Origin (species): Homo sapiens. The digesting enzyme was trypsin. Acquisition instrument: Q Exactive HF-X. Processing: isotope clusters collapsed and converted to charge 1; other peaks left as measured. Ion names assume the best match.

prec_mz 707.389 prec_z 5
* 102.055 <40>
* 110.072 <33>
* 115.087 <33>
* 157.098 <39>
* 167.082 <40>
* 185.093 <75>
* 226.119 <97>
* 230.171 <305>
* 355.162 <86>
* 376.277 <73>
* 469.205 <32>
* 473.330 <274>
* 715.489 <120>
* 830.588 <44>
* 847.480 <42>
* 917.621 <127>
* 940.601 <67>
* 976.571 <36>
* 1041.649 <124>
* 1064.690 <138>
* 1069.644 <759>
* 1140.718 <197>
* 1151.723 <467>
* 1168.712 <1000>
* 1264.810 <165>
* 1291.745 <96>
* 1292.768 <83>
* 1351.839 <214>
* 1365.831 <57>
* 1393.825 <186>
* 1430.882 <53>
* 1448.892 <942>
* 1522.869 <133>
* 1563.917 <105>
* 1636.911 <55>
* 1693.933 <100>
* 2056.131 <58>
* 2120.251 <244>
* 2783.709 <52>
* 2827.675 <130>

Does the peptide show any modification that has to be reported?
Yes, record a TMT 6/10/11-plex tag on the N-terminus, a TMT 6/10/11-plex tag on K2, oxidation on M12, a TMT 6/10/11-plex tag on K21 and a TMT 6/10/11-plex tag on K23.

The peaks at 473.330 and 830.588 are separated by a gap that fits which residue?
The spacing comes out at 357.258. That corresponds to lysine (K) with a TMT 6/10/11-plex tag, residue mass 357.258.

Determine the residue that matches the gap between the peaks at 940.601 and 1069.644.
The peaks are 129.043 apart, matching glutamate (E) with residue mass 129.043.

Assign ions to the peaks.
1168.712 b_6+
1448.892 y_9+
1069.644 b_5+
1151.723 y_6+
230.171 tag ion
473.330 y_2+
1351.839 y_8+
1140.718 a_6+
1393.825 b_8+
1264.810 y_7+
1064.690 y_5+
1522.869 b_9+
917.621 y_4+
1041.649 a_5+
715.489 b_2+
1563.917 y_10+
1693.933 b_11+
226.119 internal PQ
355.162 internal PQE
185.093 internal PS
376.277 y_1+
940.601 b_4+
1365.831 a_8+
1636.911 b_10+
1430.882 y_9-H2O+
830.588 y_3+
102.055 immonium E
167.082 internal PS-H2O
157.098 internal PS-CO
469.205 internal PQEN

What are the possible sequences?
1. [TMT6plex]-QK[TMT6plex]PQEVPQENGM[Oxidation]EDPSISFSK[TMT6plex]PK[TMT6plex]: secure, 99%

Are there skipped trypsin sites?
No missed cleavages.

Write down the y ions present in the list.
y1, y2, y3, y4, y5, y6, y7, y8, y9 and y10.

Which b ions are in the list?
b2, b4, b5, b6, b8, b9, b10 and b11.

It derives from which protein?
Nucleolar protein 56 (NOP56, O00567), residues 485 to 507.